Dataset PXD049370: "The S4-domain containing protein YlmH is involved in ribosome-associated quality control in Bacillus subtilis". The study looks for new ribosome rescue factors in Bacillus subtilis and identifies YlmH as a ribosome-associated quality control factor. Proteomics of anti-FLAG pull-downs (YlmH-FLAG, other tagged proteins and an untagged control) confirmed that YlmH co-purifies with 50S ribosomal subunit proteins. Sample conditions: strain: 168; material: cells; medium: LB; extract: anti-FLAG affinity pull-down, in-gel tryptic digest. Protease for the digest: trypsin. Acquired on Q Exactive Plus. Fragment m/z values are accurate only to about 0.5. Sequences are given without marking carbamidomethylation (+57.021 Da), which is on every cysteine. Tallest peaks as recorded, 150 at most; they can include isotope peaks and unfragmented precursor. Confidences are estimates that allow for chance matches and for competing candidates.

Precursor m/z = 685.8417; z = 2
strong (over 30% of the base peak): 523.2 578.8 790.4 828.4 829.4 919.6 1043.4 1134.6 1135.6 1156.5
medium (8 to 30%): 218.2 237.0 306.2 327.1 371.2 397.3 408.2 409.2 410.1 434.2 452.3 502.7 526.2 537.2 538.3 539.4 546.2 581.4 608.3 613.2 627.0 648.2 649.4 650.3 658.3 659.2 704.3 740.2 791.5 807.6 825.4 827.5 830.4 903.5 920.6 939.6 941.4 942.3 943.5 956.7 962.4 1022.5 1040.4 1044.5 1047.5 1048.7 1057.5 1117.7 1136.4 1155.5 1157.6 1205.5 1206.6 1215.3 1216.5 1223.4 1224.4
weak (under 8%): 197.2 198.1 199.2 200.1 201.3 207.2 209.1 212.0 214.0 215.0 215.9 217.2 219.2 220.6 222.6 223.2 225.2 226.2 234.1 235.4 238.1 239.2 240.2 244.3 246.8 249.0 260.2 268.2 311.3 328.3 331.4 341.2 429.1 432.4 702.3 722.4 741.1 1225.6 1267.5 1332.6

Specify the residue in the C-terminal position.
Lysine, K.

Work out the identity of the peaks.
218.2 is y2 +AK, 331.4 is y3 +I, 432.4 is y4 +T, 546.2 is y5 +N, 790.4 is y7 +LM, 919.6 is y8 +E, 1047.5 is y9 +Q, 1134.6 is y10 +S, 1205.5 is y11 +A, 237.0 is b2 +(+27.99)-HA, 452.3 is b4 +SQ, 581.4 is b5 +E, 825.4 is b7 +LM, 1040.4 is b9 +NT, 1224.4 is b11 +IA, 1117.7 is y10-NH3, 306.2 is b3-H2O, 434.2 is b4-H2O, 1022.5 is b9-H2O, 1206.6 is b11-H2O, 209.1 is a2, 791.5 is y7 isotope, 920.6 is y8 isotope, 1048.7 is y9 isotope, 1135.6 is y10 isotope, 1225.6 is b11 isotope

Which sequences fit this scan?
1. (+27.99)-HASQELMNTIAK: strong

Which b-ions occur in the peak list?
b2, b4, b5, b7, b9 and b11.

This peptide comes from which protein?
Methyl-accepting chemotaxis protein McpC (mcpC, P54576), residues 641 to 652.

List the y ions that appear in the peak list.
y2, y3, y4, y5, y7, y8, y9, y10 and y11.